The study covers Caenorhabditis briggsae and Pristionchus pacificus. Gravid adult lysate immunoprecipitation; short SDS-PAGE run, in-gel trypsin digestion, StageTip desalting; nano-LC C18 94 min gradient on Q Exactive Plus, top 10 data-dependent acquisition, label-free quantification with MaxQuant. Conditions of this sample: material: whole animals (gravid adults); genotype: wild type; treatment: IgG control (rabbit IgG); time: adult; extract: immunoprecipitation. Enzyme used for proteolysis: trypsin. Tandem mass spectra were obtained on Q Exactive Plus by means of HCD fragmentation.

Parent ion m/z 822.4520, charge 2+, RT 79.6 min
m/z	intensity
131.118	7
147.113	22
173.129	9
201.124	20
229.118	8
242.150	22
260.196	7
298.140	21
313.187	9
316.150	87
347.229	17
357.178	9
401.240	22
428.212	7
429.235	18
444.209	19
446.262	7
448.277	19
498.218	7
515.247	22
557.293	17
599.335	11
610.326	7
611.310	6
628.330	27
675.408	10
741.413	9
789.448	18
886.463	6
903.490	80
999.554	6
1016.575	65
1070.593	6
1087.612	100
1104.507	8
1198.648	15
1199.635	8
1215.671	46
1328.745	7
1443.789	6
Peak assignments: [(147.113, "y1"), (260.196, "y2"), (347.229, "y3"), (448.277, "y4"), (675.408, "y6"), (789.448, "y7"), (903.490, "y8"), (1016.575, "y9"), (1087.612, "y10"), (1215.671, "y11"), (1328.745, "y12"), (1443.789, "y13"), (201.124, "b2"), (316.150, "b3"), (429.235, "b4"), (557.293, "b5"), (628.330, "b6"), (741.413, "b7"), (886.463, "y8-NH3"), (999.554, "y9-NH3"), (1070.593, "y10-NH3"), (1198.648, "y11-NH3"), (599.335, "y11-H2O²⁺"), (298.140, "b3-H2O"), (610.326, "b6-H2O"), (611.310, "b6-NH3"), (173.129, "a2"), (401.240, "a4"), (229.118, "int DL"), (242.150, "int LQ"), (313.187, "int LQA"), (357.178, "int DLQ"), (428.212, "int DLQA"), (444.209, "int SDLQ")]
Sequences that fit:
  ISDLQAINNNLTSIK	0.99
PTMs: none; Theoretical neutral mass: 1642.8890 Da; Precursor error: +0.3 ppm; Backbone bonds with an ion: 12 of 14; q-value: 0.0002; Protein's organism: Pristionchus pacificus; Order not fixed by the main ion series: I1-S2, N10-L11